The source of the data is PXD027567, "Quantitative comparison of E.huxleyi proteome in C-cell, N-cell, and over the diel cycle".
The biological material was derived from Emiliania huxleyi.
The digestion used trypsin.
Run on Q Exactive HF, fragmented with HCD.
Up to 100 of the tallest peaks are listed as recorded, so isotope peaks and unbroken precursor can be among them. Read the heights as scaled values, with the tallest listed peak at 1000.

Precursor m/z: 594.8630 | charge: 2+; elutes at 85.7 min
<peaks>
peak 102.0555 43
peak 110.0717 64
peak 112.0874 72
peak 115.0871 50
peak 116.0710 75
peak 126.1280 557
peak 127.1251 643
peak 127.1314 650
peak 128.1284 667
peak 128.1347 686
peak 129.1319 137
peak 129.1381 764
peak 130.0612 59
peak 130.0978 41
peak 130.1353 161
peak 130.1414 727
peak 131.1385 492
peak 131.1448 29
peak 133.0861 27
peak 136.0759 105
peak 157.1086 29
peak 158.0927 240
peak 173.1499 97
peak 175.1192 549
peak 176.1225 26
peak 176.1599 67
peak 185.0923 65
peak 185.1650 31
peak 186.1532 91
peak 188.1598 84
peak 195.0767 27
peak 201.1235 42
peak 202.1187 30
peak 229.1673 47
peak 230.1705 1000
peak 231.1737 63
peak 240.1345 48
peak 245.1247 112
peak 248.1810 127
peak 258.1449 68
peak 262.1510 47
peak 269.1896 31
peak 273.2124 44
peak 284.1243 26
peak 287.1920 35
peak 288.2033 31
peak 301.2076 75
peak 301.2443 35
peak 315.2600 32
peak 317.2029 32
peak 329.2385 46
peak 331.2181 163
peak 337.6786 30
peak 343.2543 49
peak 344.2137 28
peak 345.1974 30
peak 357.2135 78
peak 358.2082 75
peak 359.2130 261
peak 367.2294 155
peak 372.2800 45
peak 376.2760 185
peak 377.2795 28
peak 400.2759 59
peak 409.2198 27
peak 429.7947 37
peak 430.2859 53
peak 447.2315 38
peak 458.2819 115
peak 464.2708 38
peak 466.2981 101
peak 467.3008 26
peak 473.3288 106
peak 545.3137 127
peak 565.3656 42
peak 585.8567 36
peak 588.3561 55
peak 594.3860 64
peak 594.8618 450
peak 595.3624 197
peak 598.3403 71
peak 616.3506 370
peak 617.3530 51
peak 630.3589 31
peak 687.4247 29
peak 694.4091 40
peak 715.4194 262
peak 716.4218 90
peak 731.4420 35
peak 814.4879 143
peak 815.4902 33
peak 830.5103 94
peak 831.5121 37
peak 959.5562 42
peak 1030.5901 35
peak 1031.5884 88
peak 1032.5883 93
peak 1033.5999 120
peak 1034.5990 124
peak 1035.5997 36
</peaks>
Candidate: (+229.16)-EVSAVVLSR
Estimated probability: 99%
Formula: C49[13C]4H94N13[15N]O16 | Calculated mass: 1187.7077 Da | Precursor error: +3.2 ppm | Intensity explained: 77% | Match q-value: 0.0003 | Observed mass: 1187.711 Da | Stretches of unproven order: none
Peaks accounted for: 230.17 tag ion, 129.14 reporter ion, 130.14 reporter ion, 128.13 reporter ion, 128.13 reporter ion, 127.13 reporter ion, 127.13 reporter ion, 126.13 reporter ion, 175.12 y_1, 131.14 reporter ion, 594.86 prec++, 616.35 b_4, 715.42 b_5, 359.21 b_1, 158.09 y_1-NH3, 595.36 prec++ 13C, 331.22 a_1, 130.14 reporter ion, 814.49 b_6, 129.13 reporter ion, 545.31 b_3, 458.28 b_2, 245.12 y_2-NH3, 830.51 y_8, 716.42 b_5 13C, 357.21 VSAV internal, 358.21 y_3-NH3, 112.09 Imm-R-NH3, 598.34 b_4-H2O, 258.14 VSA internal, 231.17 tag ion 13C, 588.36 a_4, 430.29 a_2, 617.35 b_4 13C, 240.13 VSA-H2O internal, 262.15 y_2, 102.06 Imm-E, 831.51 y_8 13C, 585.86 prec-H2O++, 731.44 y_7, 287.19 y_5++, 815.49 b_6 13C, 131.14 reporter ion, 157.11 y_1-H2O, 687.42 a_5, 176.12 y_1 13C